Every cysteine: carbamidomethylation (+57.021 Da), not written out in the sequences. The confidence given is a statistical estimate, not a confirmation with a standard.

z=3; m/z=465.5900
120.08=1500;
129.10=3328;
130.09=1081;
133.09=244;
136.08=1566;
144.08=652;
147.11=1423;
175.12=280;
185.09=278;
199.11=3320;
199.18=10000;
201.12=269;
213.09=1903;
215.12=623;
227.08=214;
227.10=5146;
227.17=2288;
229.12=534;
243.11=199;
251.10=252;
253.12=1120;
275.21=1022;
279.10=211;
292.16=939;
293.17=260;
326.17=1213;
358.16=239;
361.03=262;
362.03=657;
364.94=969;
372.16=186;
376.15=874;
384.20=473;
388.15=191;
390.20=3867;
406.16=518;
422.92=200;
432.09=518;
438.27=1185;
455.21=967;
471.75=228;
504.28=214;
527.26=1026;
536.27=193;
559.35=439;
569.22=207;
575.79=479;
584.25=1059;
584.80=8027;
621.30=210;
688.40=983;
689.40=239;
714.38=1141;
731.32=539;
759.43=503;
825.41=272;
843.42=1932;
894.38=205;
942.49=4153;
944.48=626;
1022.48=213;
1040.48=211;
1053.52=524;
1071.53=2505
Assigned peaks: 147.11 -> y1, 275.21 -> y2, 438.27 -> y3, 293.17 -> y4^2, 714.38 -> y5, 843.42 -> y6, 942.49 -> y7, 471.75 -> y7^2, 1071.53 -> y8, 536.27 -> y8^2, 584.80 -> y9^2, 390.20 -> y9^3, 227.17 -> b2, 129.10 -> y1-H2O, 130.09 -> y1-NH3, 825.41 -> y6-H2O, 1053.52 -> y8-H2O, 527.26 -> y8-H2O^2, 575.79 -> y9-H2O^2, 199.18 -> a2, 199.11 -> internal PE-CO, 201.12 -> internal EV-CO, 227.10 -> internal PE, 229.12 -> internal EV, 292.16 -> internal YK, 326.17 -> internal PEV, 358.16 -> internal EVE, 388.15 -> internal EEF-H2O, 406.16 -> internal EEF, 455.21 -> internal PEVE, 569.22 -> internal EEFY, 584.25 -> internal PEVEE, 731.32 -> internal PEVEEF, 120.08 -> immonium F, 136.08 -> immonium Y
Peptide: LIPEVEEFYKK
Reliability: confident
Alternatives: nothing close
PTMs: none
Share of listed intensity explained: 82%
Protein: Cullin-5 (CUL5, Q93034)
Location: 554-564
Measured neutral mass: 1393.748 Da
Residues whose order the peaks leave open: none

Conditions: The sample is from Homo sapiens. Fragmented by HCD.